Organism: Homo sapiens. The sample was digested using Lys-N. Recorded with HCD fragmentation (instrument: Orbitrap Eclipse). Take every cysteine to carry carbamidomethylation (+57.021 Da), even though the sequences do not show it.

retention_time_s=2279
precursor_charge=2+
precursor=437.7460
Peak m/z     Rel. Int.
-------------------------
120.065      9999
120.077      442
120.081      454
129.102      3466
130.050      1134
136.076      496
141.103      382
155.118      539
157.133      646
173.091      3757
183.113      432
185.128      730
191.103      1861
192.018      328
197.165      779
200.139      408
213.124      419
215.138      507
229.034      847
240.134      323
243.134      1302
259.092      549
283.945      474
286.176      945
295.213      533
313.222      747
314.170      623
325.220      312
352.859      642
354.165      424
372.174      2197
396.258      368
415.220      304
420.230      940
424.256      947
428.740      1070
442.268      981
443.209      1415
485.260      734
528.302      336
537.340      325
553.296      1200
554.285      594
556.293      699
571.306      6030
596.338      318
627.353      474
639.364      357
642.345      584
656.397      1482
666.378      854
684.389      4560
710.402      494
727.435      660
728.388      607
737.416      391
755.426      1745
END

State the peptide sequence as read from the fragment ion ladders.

At charge 2+, a precursor m/z of 437.7460 gives a neutral mass of 873.477 Da.

b series | from N-terminus | start H+ (1.007):
b2 200.139: +199.132 = a gap, perhaps A + K
b3 313.222: +113.083 = L/I
b4 442.268: +129.046 = E
b5 571.306: +129.038 = E
b6 684.389: +113.083 = L/I
b7 755.426: +71.037 = A
Gap from the last b ion to MH+ - H2O: 101.05 = T

Putting the steps together: [gap 199.132]LEELAT. This is not a full sequence. L is written for L/I.

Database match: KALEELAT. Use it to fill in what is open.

KA weighs 199.132, for the gap of 199.132.
Calculated mass 873.481 Da; observed 873.477 Da.

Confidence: 99%
Peak assignments:
y1: 120.07
b5: 571.31
b6: 684.39
y2-H2O: 173.09
internal-LEE: 372.17
y2: 191.10
b7: 755.43
a6: 656.40
internal-ALEE: 443.21
internal-LE: 243.13
b5-H2O: 553.30
parent-H2O(2+): 428.74
b4: 442.27
b4-H2O: 424.26
y3-H2O: 286.18
b6-H2O: 666.38
b3: 313.22
internal-LEEL: 485.26
internal-AL: 185.13
a7: 727.44
internal-AL-CO: 157.13
internal-ALE: 314.17
b5-NH3: 554.29
internal-EE: 259.09
b3-H2O: 295.21
internal-LE-CO: 215.14
b2-NH3: 183.11
internal-LEE-H2O: 354.17
b4-NH3(2+): 213.12
b2: 200.14
b7-H2O: 737.42
y4-H2O: 415.22